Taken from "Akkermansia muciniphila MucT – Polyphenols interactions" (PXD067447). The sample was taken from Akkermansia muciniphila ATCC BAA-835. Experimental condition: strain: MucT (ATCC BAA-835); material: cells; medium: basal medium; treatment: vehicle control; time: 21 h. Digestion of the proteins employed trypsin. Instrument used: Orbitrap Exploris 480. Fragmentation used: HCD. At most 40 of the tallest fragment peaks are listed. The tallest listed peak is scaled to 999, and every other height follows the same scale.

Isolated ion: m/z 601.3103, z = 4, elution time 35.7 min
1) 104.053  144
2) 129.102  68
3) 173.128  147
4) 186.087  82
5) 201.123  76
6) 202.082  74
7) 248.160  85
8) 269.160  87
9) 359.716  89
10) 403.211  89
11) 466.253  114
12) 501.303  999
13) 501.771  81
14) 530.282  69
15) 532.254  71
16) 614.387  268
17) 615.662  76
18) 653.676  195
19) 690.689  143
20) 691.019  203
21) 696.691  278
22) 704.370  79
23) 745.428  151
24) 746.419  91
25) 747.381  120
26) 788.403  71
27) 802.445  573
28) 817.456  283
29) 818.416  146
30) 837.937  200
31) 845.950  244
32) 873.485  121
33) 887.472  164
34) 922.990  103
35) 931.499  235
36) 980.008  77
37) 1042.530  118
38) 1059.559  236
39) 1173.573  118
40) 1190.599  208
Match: GGSLENAVVIRGEELMSKEPMR (prob. 90%)
Modifications: none | Molecular formula: C100H172N30O34S2 | Mass error: +1.1 ppm | Matched intensity: 25% | Backbone bonds with an ion: 10 of 21 | Protein: Multifunctional fusion protein (lpxC, B2UNL5) | Protein positions: 208-229 | Organism: Akkermansia muciniphila | Neutral mass: 2401.212 Da | Order not shown by the fragments: G1-S3, I10-M16, S17-K18, P20-R22
Ion assignments:
- y18³⁺, 696.691
- y14²⁺, 837.937
- y17³⁺, 653.676
- y15²⁺, 887.472
- Imm-M, 104.053
- y6, 747.381
- y16²⁺, 922.990
- y3, 403.211
- y17²⁺, 980.008
- y16³⁺, 615.662
- b3, 202.082
- y4, 532.254
- y13²⁺, 788.403
Apparently also in the isolation window: ISFRELANAGMIPGVTK, charge 3, m/z 602.00; its peaks: b2 201.123, y2 248.160, y5 501.303, y6 614.387, y7 745.428, b6 746.419, y8 802.445, b7 817.456, y9 873.485, b8 931.499, b10 1059.559, b11 1190.599